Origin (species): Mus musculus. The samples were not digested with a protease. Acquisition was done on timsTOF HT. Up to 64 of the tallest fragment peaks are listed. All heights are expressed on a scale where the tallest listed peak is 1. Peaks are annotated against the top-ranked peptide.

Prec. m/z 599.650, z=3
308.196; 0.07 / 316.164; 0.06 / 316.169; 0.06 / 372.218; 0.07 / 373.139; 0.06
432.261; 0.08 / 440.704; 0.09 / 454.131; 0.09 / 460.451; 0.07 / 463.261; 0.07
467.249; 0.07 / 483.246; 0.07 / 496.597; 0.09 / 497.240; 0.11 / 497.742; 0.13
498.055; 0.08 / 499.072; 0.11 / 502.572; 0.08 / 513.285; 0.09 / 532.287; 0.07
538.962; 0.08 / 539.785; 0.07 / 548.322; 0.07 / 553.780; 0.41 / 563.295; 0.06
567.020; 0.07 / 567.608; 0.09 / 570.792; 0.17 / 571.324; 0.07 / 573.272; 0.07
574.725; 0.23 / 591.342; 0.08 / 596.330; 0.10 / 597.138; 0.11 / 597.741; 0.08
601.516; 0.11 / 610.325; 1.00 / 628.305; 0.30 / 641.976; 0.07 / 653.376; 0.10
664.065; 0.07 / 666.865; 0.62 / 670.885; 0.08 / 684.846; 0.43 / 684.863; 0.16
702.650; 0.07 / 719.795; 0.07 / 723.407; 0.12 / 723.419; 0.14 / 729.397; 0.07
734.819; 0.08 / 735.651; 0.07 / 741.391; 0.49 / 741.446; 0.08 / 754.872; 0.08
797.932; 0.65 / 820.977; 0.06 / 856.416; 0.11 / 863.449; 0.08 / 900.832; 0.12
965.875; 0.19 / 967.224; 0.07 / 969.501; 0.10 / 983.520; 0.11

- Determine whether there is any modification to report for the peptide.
  No modifications to list.

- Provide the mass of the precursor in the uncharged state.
  1795.928 Da, from (m/z − 1.00728) × 3.

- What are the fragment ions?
  316.17,b3
513.29,y4
532.29,y13+++
570.79,y9++
628.31,y10++
684.85,y11++
741.39,y12++
797.93,y13++
863.45,y14++

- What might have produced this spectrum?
  AMLLLDERQDVHLLM (near certain, 99%)